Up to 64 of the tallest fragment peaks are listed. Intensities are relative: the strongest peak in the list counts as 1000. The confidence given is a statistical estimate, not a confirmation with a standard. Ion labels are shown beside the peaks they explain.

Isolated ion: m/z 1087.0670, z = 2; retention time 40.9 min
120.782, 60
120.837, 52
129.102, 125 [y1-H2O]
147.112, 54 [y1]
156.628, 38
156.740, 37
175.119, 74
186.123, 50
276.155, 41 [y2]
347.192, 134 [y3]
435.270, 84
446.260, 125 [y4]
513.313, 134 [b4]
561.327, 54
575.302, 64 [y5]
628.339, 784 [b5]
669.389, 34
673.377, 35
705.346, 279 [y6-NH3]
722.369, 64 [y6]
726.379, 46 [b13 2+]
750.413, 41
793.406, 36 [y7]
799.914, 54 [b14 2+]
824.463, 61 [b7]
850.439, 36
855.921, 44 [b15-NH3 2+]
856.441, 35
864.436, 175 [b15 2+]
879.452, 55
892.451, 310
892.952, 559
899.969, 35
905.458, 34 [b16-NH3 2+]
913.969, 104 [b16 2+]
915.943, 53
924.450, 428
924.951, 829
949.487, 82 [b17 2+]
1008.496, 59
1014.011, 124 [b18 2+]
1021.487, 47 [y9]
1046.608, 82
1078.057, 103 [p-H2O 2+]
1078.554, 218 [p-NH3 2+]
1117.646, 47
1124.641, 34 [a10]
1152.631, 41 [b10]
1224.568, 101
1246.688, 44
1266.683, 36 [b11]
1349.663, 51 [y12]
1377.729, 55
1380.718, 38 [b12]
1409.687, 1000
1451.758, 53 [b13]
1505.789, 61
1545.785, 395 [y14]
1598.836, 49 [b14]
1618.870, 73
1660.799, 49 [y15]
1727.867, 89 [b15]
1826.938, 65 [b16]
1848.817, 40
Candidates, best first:
- LRKDDPVTNLNNAFEVAEK, probability 99%
Calculated monoisotopic mass: 2172.1175 Da | Mass error: +0.9 ppm | Cleavages seen: 12 of 18 | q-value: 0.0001 | Measured neutral mass: 2172.119 Da | Order taken from the database: L1-D4, P6-V7, T8-L10

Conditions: Source species: Homo sapiens. Sample details: material: right atrium biopsy; clinical group: mitral valve regurgitation; fraction: 12. Protein digestion was performed with trypsin. Acquisition details: instrument Q Exactive, fragmentation HCD.